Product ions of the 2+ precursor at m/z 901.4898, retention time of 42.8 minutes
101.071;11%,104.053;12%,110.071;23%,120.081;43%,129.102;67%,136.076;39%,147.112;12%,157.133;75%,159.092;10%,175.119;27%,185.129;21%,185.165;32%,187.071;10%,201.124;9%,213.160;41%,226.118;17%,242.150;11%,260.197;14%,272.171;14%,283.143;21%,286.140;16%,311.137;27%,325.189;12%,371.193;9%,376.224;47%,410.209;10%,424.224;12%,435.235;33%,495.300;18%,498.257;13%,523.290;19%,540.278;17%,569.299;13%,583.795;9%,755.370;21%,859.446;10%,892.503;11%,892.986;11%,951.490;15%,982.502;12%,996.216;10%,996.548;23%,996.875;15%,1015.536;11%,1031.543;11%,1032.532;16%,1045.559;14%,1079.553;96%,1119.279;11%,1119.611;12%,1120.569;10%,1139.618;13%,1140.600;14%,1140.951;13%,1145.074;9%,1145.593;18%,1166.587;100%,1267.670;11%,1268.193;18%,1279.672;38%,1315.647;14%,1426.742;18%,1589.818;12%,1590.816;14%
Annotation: y1+ +R = 175.12, y3+ +WH = 498.26, y4+ +A = 569.30, y5+ +W = 755.37, y7+ +QV = 982.50, y8+ +P = 1079.55, y8++ = 540.28, y9+ +S = 1166.59, y9++ = 583.80, y10+ +I = 1279.67, y11+ +F = 1426.74, y12+ +Y = 1589.82, b2+ +IV = 213.16, b3+ +Y = 376.22, b4+ +F = 523.29, a2+ = 185.17, a4+ = 495.30, int(IS) = 201.12, int(PQ) = 226.12, int(YF-CO) = 283.14, int(YF) = 311.14, int(PQV) = 325.19, int(VYF) = 410.21, int(YFI) = 424.22, imm(Q) = 101.07, imm(H) = 110.07, imm(F) = 120.08, imm(Y) = 136.08, imm(W) = 159.09, y12+ 13C = 1590.82
Candidate sequences:
1) IVYFISPQVWAWHR	fairly high, 90%
Modified residues: none; Matched intensity: 57%; Backbone bonds with an ion: 10 of 13; Organism: Akkermansia muciniphila; Observed mass: 1800.965 Da

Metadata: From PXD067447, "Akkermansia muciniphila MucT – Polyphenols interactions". The sample was sourced from Akkermansia muciniphila ATCC BAA-835. Sample details: strain: MucT (ATCC BAA-835); material: cells; medium: basal medium; treatment: vehicle control; time: 21 h. Digested with trypsin. Which instrument and fragmentation? Orbitrap Exploris 480 and HCD.